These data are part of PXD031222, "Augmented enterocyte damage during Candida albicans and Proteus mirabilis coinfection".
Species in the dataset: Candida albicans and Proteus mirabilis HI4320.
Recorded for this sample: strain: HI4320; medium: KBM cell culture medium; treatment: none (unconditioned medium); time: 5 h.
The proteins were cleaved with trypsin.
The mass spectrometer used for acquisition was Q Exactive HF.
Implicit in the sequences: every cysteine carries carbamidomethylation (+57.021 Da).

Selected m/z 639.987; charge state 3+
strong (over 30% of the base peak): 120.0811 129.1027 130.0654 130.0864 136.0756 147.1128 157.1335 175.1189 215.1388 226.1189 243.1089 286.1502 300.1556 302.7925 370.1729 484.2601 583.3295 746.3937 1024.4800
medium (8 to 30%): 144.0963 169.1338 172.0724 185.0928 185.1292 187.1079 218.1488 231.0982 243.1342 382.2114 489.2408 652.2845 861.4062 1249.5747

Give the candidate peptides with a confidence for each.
{"AGNAIELPQYDYVAHTR": "firm, 99%"}

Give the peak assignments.
136.08: Y immonium, 243.11: b3, 175.12: y1, 1024.48: y8, 746.39: y6, 484.26: y4, 583.33: y5, 1249.57: y10, 861.41: y7

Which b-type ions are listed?
b3.